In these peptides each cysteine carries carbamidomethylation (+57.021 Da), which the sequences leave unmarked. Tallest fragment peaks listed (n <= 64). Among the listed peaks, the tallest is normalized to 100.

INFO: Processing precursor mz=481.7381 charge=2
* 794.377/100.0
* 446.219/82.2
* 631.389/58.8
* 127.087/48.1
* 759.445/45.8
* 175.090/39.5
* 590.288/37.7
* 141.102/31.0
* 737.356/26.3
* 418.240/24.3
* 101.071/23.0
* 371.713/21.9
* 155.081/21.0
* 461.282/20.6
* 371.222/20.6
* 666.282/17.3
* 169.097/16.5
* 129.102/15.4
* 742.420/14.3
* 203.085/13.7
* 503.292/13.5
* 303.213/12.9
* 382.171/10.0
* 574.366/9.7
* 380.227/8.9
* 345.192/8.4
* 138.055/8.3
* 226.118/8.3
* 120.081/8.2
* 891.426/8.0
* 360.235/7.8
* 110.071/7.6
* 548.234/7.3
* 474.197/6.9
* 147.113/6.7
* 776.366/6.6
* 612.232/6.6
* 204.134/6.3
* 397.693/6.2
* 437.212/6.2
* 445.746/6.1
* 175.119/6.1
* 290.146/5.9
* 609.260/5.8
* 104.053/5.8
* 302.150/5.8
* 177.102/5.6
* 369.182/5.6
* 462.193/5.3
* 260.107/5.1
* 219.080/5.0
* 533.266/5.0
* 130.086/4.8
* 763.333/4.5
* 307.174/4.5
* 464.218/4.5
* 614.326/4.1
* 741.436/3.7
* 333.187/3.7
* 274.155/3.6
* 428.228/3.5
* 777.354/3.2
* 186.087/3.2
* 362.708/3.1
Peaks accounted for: immonium F 120.08, PG-CO internal 127.09, y1-H2O 129.10, y1-NH3 130.09, a2 141.10, y1 147.11, PG internal 155.08, b2 169.10, b3 226.12, PGF internal 302.15, y2 303.21, y6^2+ 369.18, y7^2+ 397.69, y3 418.24, y8-H2O^2+ 437.21, y8^2+ 446.22, PGFGD internal 474.20, y4 533.27, y5 590.29, y6 737.36, y7-H2O 776.37, y7-NH3 777.35, y7 794.38, y8 891.43
Best hit: APGFGDN[Deamidated]RK
ID confidence: high, 99%
Calculated mass: 961.4617 Da | Intensity explained: 52% | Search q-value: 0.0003 | Species: Homo sapiens

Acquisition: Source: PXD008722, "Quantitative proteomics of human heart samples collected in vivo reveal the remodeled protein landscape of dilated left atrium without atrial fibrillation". The sample analysed here came from Homo sapiens. The sample: material: right atrium biopsy; clinical group: mitral valve regurgitation; fraction: 12. Proteolytic enzyme: trypsin. Fragmentation: HCD; instrument: Q Exactive.